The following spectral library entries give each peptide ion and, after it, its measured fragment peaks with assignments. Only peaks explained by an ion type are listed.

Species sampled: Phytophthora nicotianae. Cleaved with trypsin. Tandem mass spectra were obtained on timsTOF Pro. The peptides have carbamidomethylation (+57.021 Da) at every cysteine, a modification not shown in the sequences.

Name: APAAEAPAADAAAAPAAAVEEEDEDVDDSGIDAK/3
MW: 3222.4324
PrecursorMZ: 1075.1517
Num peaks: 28
311.172 5 b4
333.179 16 y3
503.286 6 y5
511.252 5 b6
539.282 5 int PAAAVE
590.305 13 y6
705.337 14 y7
750.378 8 b9
820.374 40 y8
865.412 4 b10
919.449 10 y9
936.451 18 b11
1007.483 38 b12
1034.463 24 y10
1078.517 37 b13
1131.545 5 b14-18
1149.558 100 b14
1163.509 4 y11
1246.612 8 b15
1317.664 32 b16
1459.721 93 b18
1536.625 14 y14
1558.799 57 b19
1665.672 5 y15
1687.829 13 b20
1835.754 6 y17
2074.904 34 y20
2216.961 11 y22
Estimated probability: 0.99